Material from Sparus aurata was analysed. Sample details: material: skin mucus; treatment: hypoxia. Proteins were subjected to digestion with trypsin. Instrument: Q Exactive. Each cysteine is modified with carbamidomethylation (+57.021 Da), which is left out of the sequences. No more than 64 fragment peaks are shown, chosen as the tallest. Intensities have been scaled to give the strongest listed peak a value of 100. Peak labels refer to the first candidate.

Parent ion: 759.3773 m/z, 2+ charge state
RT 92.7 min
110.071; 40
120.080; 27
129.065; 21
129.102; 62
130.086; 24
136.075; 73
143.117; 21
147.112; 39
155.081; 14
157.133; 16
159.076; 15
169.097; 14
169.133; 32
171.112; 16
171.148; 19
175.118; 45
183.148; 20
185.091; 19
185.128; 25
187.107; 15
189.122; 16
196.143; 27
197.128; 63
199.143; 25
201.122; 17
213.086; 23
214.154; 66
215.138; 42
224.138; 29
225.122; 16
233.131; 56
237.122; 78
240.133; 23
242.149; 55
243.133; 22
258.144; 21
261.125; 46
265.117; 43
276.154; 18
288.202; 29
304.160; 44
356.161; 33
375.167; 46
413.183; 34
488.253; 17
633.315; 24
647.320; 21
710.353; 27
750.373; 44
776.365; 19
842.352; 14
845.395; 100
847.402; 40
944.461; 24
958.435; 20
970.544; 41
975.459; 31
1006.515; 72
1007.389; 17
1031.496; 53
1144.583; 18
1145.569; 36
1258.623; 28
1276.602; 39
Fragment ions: 147.112 y1 +K, 276.154 y2 +E, 647.320 y5 +LEE, 776.365 y6 +E, 847.402 y7 +A, 975.459 y8 +Q, 1145.569 y10 +GL, 1276.602 y11 +M, 242.149 b2 +QL, 129.102 y1-18, 130.086 y1-17, 258.144 y2-18, 958.435 y8-17, 224.138 b2-18, 225.122 b2-17, 356.161 b3-17, 413.183 b4-17, 214.154 a2, 750.373 p-18^2
Proposed sequence: QLMGLQAELEEEK (99%)
Modifications: none
Formula: C64H108N16O24S
Calculated mass: 1516.7443 Da
Mass error: -2.8 ppm
Protein: Rho-associated protein kinase 2 (ROCK2, A0A671WEK3)
Taxon: Sparus aurata
Neutral mass: 1516.740 Da
Order not shown by the fragments: Q1-L2, G4-L5, L9-E11